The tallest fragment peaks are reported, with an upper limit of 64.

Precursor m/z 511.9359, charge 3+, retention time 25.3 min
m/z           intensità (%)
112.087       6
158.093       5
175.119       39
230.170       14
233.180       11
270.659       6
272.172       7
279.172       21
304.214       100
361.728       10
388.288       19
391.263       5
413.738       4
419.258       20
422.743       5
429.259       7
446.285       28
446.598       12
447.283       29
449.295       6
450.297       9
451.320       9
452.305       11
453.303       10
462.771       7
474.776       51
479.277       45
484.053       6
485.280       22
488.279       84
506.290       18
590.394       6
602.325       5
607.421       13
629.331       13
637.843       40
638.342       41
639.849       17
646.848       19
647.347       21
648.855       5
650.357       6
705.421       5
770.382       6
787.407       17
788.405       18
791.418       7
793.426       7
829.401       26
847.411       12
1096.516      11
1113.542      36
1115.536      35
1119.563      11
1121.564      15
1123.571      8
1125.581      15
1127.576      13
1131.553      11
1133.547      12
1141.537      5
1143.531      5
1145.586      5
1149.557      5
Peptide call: [TMTpro]-NS[Phospho]PEDK[TMTpro]R
Est. probability: 99%
Calculated monoisotopic mass: 1532.7845 Da; Share of listed intensity explained: 41%; Bonds covered: 5 of 6; Organism: Homo sapiens; Order not fixed by the main ion series: P3-E4
Fragment ions:
112.087  imm R-NH3
158.093  y1-NH3+
175.119  y1+
304.214  y2++
361.728  y3++
391.263  a1+
419.258  b1+
474.776  y5++
479.277  prec-H3PO4+++
488.279  b2-H3PO4+
590.394  y2-NH3+
607.421  y2+
705.421  y3-NH3+
829.401  b5-H3PO4+
1115.536  y6+

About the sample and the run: Biological source: Homo sapiens. The sample: material: cortical organoids. Digestion protease: trypsin. Peptides were fragmented with HCD and the spectra were recorded on Orbitrap Fusion Lumos.